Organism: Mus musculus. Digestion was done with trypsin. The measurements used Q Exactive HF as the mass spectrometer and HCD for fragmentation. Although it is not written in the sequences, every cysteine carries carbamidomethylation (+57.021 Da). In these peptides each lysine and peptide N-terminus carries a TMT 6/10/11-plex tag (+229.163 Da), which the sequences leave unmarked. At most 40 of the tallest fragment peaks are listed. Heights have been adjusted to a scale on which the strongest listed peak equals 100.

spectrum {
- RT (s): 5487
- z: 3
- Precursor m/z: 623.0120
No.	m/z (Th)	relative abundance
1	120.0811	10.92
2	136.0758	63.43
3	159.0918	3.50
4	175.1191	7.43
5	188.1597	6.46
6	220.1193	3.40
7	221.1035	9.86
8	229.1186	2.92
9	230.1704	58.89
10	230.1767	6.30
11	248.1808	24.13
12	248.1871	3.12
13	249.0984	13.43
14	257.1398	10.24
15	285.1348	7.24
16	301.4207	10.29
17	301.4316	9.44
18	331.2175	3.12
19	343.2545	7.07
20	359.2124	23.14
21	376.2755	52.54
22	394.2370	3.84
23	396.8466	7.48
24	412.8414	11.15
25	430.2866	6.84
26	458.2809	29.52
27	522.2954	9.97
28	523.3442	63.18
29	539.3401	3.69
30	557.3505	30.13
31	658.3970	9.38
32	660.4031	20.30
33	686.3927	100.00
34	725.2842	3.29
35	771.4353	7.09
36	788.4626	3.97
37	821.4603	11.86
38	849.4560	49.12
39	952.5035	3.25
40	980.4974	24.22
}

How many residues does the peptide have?
It contains 11 residues.

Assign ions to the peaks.
- y1 +K, 376.2755
- y2 +F, 523.3442
- y3 +H, 660.4031
- y4 +Q, 788.4626
- b1 +E, 359.2124
- b2 +V, 458.2809
- b3 +V, 557.3505
- b4 +E, 686.3927
- b5 +Y, 849.4560
- b6 +M, 980.4974
- y4-17, 771.4353
- b3-18, 539.3401
- a1, 331.2175
- a2, 430.2866
- a4, 658.3970
- a5, 821.4603
- a6, 952.5035
- internal VE, 229.1186
- internal HF-28, 257.1398
- internal HF, 285.1348
- imm. F, 120.0811
- imm. Y, 136.0758
- intact tag, 230.1704

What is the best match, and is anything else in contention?
EVVEYMVQHFK
Confidence: 99%
Could also be: none close

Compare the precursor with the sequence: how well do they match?
A theoretical m/z of 623.0111 puts the error at +1.4 ppm.

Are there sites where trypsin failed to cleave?
Missed sites: 0.

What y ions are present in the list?
y1, y2, y3 and y4.